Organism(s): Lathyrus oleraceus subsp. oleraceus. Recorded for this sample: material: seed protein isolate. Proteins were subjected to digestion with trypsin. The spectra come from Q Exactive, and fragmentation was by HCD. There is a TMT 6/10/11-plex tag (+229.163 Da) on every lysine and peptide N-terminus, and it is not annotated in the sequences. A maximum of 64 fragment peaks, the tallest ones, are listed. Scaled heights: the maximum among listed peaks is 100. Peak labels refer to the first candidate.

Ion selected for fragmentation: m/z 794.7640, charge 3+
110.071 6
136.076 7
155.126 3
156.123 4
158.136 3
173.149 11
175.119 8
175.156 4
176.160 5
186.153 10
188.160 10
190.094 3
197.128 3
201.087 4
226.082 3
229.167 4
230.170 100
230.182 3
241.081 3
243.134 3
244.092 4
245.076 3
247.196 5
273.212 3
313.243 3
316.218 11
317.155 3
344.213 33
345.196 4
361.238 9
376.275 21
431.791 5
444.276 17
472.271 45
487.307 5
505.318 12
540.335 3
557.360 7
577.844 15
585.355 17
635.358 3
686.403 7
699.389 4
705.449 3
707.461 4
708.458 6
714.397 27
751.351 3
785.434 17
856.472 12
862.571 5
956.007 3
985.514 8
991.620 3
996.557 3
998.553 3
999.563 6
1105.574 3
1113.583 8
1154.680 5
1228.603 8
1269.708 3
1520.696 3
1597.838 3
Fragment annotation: 376.275 -> y1 +K, 505.318 -> y2 +E, 862.571 -> y3 +K, 431.791 -> y3 2+, 991.620 -> y4 +E, 1154.680 -> y5 +Y, 577.844 -> y5 2+, 1269.708 -> y6 +D, 635.358 -> y6 2+, 699.389 -> y7 2+ +Q, 1597.838 -> y9 +AE, 956.007 -> y12 2+ +IEA, 344.213 -> b1 +N, 472.271 -> b2 +Q, 585.355 -> b3 +I, 714.397 -> b4 +E, 785.434 -> b5 +A, 856.472 -> b6 +A, 985.514 -> b7 +E, 1228.603 -> b9 +QD, 1520.696 -> b11 +YE, 487.307 -> y2-H2O, 316.218 -> a1, 444.276 -> a2, 557.360 -> a3, 686.403 -> a4, 201.087 -> internal EA, 243.134 -> internal IE, 244.092 -> internal QD, 136.076 -> immonium Y, 230.170 -> tag ion
Top candidate: NQIEAAEQDYEKEK - 99%
Modifications: only the fixed ones; Explained intensity: 73%; Bonds covered: 13 of 13; Residues the ladder does not order: none